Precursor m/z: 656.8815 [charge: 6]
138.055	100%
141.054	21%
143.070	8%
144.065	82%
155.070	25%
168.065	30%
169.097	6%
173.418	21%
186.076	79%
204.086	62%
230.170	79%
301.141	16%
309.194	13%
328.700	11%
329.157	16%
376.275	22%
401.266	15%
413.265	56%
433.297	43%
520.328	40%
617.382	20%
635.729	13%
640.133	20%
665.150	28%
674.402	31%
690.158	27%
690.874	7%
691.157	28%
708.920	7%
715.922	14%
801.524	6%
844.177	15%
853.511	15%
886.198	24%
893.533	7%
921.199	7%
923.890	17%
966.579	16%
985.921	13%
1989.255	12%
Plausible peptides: no peptide assigned

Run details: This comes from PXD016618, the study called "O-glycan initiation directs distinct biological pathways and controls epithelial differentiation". The biological material was derived from Homo sapiens. The sample: run type: fraction series; strain: HaCaT; material: keratinocyte cell line; extract: Jacalin lectin enriched desialylated O-glycopeptides; method: TMT10plex, Orbitrap Fusion, HCD/ETD; mixed conditions: wild type, GALNT1 knockout, GALNT2 knockout, GALNT3 knockout (three clones each); fraction: high pH fraction 8. Proteolysis: trypsin.